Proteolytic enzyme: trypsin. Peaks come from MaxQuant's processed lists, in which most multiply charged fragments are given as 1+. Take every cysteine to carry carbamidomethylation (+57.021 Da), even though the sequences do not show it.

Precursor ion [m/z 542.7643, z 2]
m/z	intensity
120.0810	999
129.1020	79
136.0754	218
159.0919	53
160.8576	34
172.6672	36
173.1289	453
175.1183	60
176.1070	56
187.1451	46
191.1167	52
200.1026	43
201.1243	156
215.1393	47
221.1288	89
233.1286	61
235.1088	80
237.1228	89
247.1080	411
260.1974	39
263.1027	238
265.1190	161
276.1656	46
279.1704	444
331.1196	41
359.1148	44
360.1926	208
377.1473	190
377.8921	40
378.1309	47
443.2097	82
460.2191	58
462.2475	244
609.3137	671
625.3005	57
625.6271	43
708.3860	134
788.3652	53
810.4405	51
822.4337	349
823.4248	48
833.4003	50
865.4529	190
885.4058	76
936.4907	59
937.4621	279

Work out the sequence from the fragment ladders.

Precursor m/z 542.7643, charge 2+, neutral mass 1083.514 Da.

Take water plus a proton (19.018) as the start and read the y series from the C-terminus:
y1 175.1183: +156.1005 = R
y2 276.1656: +101.0473 = T
y3 462.2475: +186.0819 = W
y4 609.3137: +147.0662 = F
y5 708.3860: +99.0723 = V
y6 822.4337: +114.0477 = N
y7 937.4621: +115.0284 = D
Gap between the last y ion and the whole peptide (MH+): 147.06 = F

The b-ion series, read from the N-terminus, with a start of 1.007 (one proton):
b2 263.1027: +262.0954 = perhaps D + F, or M + M (order unknown)
b3 377.1473: +114.0446 = N

The peptide assignment is FDNVFWTR, for which the calculated mass is 1083.514 Da.

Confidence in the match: near certain, 99%
Fragment matches:
120.0810  immonium F
159.0919  immonium W
175.1183  y1
235.1088  a2
263.1027  b2
276.1656  y2
377.1473  b3
460.2191  y7-H2O^2
462.2475  y3
609.3137  y4
708.3860  y5
822.4337  y6
937.4621  y7